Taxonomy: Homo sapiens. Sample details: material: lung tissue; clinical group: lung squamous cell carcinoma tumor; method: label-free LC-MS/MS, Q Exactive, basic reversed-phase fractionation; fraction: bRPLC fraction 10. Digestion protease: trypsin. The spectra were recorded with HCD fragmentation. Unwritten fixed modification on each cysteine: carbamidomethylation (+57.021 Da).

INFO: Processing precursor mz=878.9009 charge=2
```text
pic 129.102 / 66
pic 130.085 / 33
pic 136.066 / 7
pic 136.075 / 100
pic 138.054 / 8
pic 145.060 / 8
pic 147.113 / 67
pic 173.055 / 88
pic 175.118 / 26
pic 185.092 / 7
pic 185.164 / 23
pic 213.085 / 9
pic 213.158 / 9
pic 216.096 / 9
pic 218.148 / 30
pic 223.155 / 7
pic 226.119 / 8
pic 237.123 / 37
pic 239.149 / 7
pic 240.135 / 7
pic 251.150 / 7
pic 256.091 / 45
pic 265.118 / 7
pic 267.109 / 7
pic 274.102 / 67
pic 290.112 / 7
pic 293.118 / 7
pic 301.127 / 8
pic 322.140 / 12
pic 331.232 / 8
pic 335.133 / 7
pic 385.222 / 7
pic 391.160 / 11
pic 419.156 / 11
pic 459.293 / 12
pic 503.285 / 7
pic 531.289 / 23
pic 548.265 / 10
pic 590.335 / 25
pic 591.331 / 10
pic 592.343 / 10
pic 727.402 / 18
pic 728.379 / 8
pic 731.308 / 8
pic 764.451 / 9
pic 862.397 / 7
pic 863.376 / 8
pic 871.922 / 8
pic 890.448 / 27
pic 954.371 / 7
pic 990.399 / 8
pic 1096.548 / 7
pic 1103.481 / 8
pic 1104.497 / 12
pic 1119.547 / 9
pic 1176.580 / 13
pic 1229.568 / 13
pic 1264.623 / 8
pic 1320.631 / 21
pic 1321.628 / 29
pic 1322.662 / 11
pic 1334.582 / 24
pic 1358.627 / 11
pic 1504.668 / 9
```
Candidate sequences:
1) [Carbamyl]-ETYGSGTQYHMQLAK, 99%
Theoretical neutral mass: 1755.7886 Da; Error: -0.8 ppm; Source protein: Vacuolar protein-sorting-associated protein 36 (VPS36, Q86VN1); Residues: 233-247; Observed mass: 1755.787 Da; Residues the ladder does not order: G4-S5, T7-Q8
Peaks accounted for: 129.10 -> y1-H2O | 130.09 -> y1-NH3 | 136.08 -> imm Y | 145.06 -> a1 | 147.11 -> y1 | 173.06 -> b1 | 218.15 -> y2 | 237.12 -> int TY-CO | 256.09 -> b2-H2O | 265.12 -> int TY | 274.10 -> b2 | 301.13 -> int YH | 322.14 -> int TYG | 331.23 -> y3 | 419.16 -> b3-H2O | 459.29 -> y4 | 590.34 -> y5 | 727.40 -> y6 | 890.45 -> y7 | 1119.55 -> y9 | 1176.58 -> y10 | 1320.63 -> y12 | 1321.63 -> y12 13C